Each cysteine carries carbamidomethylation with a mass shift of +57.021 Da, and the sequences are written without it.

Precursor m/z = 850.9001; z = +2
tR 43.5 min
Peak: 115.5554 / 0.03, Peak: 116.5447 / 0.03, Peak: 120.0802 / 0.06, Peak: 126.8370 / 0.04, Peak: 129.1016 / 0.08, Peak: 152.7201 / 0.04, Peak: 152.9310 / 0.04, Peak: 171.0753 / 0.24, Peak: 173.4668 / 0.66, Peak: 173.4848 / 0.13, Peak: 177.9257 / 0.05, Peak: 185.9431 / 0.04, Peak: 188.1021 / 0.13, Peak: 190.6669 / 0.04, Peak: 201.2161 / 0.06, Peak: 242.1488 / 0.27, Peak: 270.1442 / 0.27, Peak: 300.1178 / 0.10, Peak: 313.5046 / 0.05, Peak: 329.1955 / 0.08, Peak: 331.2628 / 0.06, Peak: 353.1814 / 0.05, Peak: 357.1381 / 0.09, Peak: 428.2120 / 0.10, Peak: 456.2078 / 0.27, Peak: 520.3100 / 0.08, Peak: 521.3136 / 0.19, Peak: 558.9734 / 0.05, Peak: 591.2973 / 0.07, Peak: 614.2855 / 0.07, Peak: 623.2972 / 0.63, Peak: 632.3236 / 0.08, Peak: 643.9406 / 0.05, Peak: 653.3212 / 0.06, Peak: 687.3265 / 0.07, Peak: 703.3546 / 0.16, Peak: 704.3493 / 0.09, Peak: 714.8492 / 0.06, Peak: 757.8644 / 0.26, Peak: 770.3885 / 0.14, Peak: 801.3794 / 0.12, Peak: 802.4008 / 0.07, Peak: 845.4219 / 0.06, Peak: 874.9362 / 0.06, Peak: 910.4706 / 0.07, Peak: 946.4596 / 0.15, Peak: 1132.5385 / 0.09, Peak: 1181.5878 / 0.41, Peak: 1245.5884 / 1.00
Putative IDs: {"GEP(ox)GVP(ox)GESGVAGVM(ox)GPR": "85%", "something else": "15%"}
Mods: oxidation on P3, oxidation on P6 and oxidation on M15
Neutral mass: 1699.786 Da
Residues whose order the peaks leave open: G1-E2, G7-V11, G13-M15, G16-R18
Assignments: y13 (1245.59); y13++ (623.30); y13-CH4SO (1181.59); P(ox)GV internal (270.14); b5 (456.21); y16++ (757.86); P(ox)G internal (171.08); y7 (703.35); b3 (300.12); a5 (428.21); y12 (1132.54); b4 (357.14); y6 (632.32); y3 (329.20); y13-CH4SO++ (591.30); y13-H2O++ (614.29)

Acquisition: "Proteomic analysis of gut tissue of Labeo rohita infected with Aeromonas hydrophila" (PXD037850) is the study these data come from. Derived from Labeo rohita. Conditions of this sample: material: intestine tissue; treatment: vehicle (PBS injection); time: 48 hours post infection. Peptides were generated by digestion with trypsin. Instrument: Orbitrap Fusion (fragmentation by HCD).